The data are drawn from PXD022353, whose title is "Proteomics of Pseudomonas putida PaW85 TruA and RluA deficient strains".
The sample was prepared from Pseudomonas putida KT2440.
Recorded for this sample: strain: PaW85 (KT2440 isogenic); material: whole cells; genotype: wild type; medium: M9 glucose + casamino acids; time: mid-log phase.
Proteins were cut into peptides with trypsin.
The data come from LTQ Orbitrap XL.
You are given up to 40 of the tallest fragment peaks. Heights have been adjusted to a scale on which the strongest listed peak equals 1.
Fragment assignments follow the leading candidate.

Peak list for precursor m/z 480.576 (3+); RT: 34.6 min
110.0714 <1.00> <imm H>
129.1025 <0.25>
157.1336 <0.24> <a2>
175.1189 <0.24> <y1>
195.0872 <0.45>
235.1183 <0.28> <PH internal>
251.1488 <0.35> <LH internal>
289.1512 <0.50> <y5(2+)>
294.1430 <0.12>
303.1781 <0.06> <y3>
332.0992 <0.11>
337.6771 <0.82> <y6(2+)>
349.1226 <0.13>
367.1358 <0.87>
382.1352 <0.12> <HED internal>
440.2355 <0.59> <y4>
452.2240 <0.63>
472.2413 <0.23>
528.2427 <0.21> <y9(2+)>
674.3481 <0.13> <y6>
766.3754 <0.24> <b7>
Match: LASLHEDPHHAGR
Conf.: very strong
PTMs: none
Formula: C61H94N22O19
Explained intensity: 63%
Bond coverage: 6 of 12
Protein's organism: Pseudomonas putida
Order not shown by the fragments: L1-L4, H5-D7, A11-G12